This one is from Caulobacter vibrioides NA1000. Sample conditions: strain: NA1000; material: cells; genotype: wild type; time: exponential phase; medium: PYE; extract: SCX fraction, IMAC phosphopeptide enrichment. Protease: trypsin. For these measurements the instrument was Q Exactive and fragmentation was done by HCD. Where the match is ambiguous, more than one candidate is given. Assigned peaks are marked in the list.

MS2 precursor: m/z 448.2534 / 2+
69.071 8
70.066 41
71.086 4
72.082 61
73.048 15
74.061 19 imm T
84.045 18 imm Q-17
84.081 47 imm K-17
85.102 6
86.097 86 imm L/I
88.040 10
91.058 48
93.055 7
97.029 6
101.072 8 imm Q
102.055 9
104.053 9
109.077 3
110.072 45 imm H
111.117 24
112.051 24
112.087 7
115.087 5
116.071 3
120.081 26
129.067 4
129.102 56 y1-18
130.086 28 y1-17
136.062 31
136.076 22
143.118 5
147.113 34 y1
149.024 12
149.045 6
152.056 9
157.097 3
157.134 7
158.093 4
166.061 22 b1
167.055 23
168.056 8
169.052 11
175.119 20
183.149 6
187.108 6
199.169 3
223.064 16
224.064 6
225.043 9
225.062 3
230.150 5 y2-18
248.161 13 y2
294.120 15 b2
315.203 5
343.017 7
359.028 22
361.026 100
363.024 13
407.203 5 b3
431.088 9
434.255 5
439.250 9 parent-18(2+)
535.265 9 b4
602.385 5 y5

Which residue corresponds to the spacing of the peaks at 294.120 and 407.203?
Gap: 113.083 | Match: leucine or isoleucine (L/I) | Residue mass: 113.084

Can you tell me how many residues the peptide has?
Length: 7 residues.

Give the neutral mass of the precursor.
First m/z − 1.00728, then × 2: 894.492 Da.

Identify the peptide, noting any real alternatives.
(+27.99)-HQIQITK
ID confidence: 90%
Runners-up: nothing close

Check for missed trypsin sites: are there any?
No.

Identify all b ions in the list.
b1, b2, b3 and b4.

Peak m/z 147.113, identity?
m/z 147.113 is labelled y1, which refers to the last residue (K), charge 1+.